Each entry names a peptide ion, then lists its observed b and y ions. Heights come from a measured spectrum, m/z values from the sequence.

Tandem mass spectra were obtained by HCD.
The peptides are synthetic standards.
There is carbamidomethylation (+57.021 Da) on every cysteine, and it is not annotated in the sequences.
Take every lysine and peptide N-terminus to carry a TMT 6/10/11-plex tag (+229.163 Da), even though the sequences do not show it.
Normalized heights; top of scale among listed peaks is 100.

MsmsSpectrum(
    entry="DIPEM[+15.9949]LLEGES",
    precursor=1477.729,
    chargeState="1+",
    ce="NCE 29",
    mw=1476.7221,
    masses=np.array([458.281, 1186.623, 1057.580, 944.496, 345.197, 1020.455, 684.377, 1372.687, 831.412, 1243.644, 1133.539, 555.334, 534.241]),
    heights=np.array([100, 63, 46, 42, 36, 35, 34, 34, 22, 12, 8, 6, 5]),
    annotation=["b(2)", "b(8)", "b(7)", "b(6)", "b(1)", "y(9)", "b(4)", "b(10)", "b(5)", "b(9)", "y(10)", "b(3)", "y(5)"]
)

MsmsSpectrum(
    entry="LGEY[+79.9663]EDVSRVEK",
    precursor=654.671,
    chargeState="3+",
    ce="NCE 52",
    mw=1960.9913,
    masses=np.array([529.318, 376.276, 343.254, 505.318, 400.276, 604.387, 473.798, 1016.418, 531.311, 772.348, 901.391, 424.264, 380.748]),
    heights=np.array([100, 86, 75, 71, 48, 41, 22, 17, 10, 8, 8, 7, 6]),
    annotation=["b(3)", "y(1)", "b(1)", "y(2)", "b(2)", "y(3)", "y(6)(2+)", "b(6)", "y(7)(2+)", "b(4)", "b(5)", "y(5)(2+)", "y(4)(2+)"]
)

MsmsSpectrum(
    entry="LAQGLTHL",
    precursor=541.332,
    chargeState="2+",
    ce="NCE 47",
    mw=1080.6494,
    masses=np.array([599.371, 343.254, 414.291, 542.350, 269.161, 712.456, 370.208, 813.503]),
    heights=np.array([100, 58, 54, 49, 44, 24, 6, 5]),
    annotation=["b(4)", "b(1)", "b(2)", "b(3)", "y(2)", "b(5)", "y(3)", "b(6)"]
)

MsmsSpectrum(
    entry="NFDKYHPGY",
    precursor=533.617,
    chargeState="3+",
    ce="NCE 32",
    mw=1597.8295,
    masses=np.array([632.348, 563.818, 336.155, 482.287, 606.308, 239.103, 1126.630, 182.081, 344.213, 491.282, 1108.562, 554.785, 963.566]),
    heights=np.array([100, 52, 48, 14, 10, 4, 3, 2, 2, 2, 2, 1, 1]),
    annotation=["b(6)(2+)", "b(5)(2+)", "y(3)", "b(4)(2+)", "b(3)", "y(2)", "b(5)", "y(1)", "b(1)", "b(2)", "y(7)", "y(7)(2+)", "b(4)"]
)

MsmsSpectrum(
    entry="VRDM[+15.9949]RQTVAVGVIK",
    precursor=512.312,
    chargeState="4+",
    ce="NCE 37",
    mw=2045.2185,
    masses=np.array([376.276, 489.360, 729.906, 645.450, 434.910, 486.940, 651.861, 779.440, 467.933, 588.428, 411.231, 519.963, 600.367, 701.395, 245.184, 378.208, 616.343, 744.518, 300.687, 557.657, 572.369, 815.555, 294.718]),
    heights=np.array([100, 91, 45, 34, 25, 25, 19, 13, 12, 9, 7, 7, 6, 6, 5, 4, 4, 4, 3, 2, 2, 2, 1]),
    annotation=["y(1)", "y(2)", "b(11)(2+)", "y(4)", "b(9)(3+)", "b(11)(3+)", "b(9)(2+)", "b(12)(2+)", "b(10)(3+)", "y(3)", "b(8)(3+)", "b(12)(3+)", "b(3)", "b(10)(2+)", "y(2)(2+)", "b(7)(3+)", "b(8)(2+)", "y(5)", "b(3)(2+)", "b(13)(3+)", "y(9)(2+)", "y(6)", "y(3)(2+)"]
)